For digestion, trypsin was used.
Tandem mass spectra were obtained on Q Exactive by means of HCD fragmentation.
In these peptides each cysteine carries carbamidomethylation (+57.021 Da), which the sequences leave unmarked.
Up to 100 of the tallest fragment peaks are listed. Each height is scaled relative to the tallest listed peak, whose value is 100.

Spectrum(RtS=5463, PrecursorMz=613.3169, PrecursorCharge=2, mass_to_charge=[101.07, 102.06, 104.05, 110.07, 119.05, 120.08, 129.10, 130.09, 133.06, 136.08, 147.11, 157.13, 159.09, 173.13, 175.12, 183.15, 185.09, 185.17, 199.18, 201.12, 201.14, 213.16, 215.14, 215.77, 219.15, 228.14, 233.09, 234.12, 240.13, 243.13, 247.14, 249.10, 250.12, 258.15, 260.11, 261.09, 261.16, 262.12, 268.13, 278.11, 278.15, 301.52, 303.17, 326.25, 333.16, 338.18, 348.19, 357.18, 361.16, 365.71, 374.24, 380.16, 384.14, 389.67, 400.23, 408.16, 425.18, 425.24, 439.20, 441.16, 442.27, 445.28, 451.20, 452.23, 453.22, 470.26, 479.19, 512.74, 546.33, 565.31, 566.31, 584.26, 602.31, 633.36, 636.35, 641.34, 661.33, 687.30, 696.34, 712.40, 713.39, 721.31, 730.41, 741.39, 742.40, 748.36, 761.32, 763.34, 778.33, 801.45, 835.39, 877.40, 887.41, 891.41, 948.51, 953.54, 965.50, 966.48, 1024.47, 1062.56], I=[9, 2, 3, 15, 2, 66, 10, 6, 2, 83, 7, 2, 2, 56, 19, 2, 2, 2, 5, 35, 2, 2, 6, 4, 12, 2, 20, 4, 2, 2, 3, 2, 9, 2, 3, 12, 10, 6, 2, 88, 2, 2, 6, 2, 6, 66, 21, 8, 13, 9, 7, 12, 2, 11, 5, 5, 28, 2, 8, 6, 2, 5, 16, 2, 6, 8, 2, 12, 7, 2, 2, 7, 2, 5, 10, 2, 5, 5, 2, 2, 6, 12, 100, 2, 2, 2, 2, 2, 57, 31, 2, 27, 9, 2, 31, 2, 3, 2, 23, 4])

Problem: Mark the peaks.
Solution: [(120.08, "Imm-F"), (129.10, "y1-H2O"), (130.09, "y1-NH3"), (136.08, "Imm-Y"), (147.11, "y1"), (185.09, "int PS"), (228.14, "int LN"), (234.12, "int NF-CO"), (250.12, "a2"), (260.11, "b2-H2O"), (261.09, "b2-NH3"), (261.16, "y2"), (262.12, "int NF"), (278.11, "b2"), (333.16, "int NFA"), (357.18, "int APST"), (365.71, "y7++"), (374.24, "y3"), (408.16, "b3-NH3"), (425.18, "b3"), (445.28, "y4"), (470.26, "int PSTAL"), (479.19, "b4-NH3"), (546.33, "y5"), (633.36, "y6"), (712.40, "y7-H2O"), (730.41, "y7"), (763.34, "b7-H2O"), (801.45, "y8"), (948.51, "y9"), (1062.56, "y10")]

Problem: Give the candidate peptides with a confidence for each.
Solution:
  YNFAPSTALNK (0.99)

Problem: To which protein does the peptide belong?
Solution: PDZ and LIM domain protein 7 (PDLIM7, Q679P3, Gallus gallus), residues 104 to 114.

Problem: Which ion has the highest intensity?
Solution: m/z 730.41 is labelled y7, which refers to the last 7 residues (PSTALNK), charge 1+.